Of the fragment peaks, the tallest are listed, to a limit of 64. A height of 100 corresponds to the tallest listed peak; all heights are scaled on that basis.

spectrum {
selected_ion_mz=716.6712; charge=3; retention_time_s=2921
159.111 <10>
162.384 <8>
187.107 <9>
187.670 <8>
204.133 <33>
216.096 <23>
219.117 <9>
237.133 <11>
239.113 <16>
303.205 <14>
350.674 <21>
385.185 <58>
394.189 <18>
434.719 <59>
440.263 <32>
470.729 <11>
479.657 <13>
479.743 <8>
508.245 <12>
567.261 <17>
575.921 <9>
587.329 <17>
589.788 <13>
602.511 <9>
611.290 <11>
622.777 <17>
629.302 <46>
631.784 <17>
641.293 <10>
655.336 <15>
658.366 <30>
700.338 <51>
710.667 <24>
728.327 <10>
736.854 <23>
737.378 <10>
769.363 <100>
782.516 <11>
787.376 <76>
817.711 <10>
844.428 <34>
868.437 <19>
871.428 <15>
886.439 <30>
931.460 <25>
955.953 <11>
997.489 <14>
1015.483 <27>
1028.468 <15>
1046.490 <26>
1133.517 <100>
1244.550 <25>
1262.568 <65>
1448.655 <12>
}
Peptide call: HTFSGVASVESS[Formyl]SGEAFHVGK, 80%
What each peak is: y2-NH3 (187.107) | y2 (204.133) | int HV (237.133) | b2 (239.113) | y3 (303.205) | b7^2 (350.674) | b8-H2O^2 (385.185) | b8^2 (394.189) | b9-H2O^2 (434.719) | y4 (440.263) | b10^2 (508.245) | y11^2 (567.261) | y5 (587.329) | b6-H2O (611.290) | y12-H2O^2 (622.777) | b6 (629.302) | y12^2 (631.784) | y6 (658.366) | b7 (700.338) | precursor-H2O^3 (710.667) | b8-H2O (769.363) | b8 (787.376) | y8 (844.428) | b9-H2O (868.437) | b9 (886.439) | y9 (931.460) | b10 (1015.483) | y10-H2O (1028.468) | y10 (1046.490) | y11 (1133.517) | y12-H2O (1244.550) | y12 (1262.568) | y14 (1448.655)

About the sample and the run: The sample originates from Homo sapiens. Conditioned medium concentrated on 3 kDa filters, protein quantified by Bradford, trypsin digestion; label-free LC-MS/MS on Ultimate 3000 HPLC with Orbitrap Fusion; Mascot search against human SwissProt. Sample conditions: strain: adipose-derived mesenchymal stromal cells; material: conditioned medium; treatment: none (resting); extract: proteins retained on 3 kDa filter. The sample was digested using trypsin. The measurements were made on Orbitrap Fusion.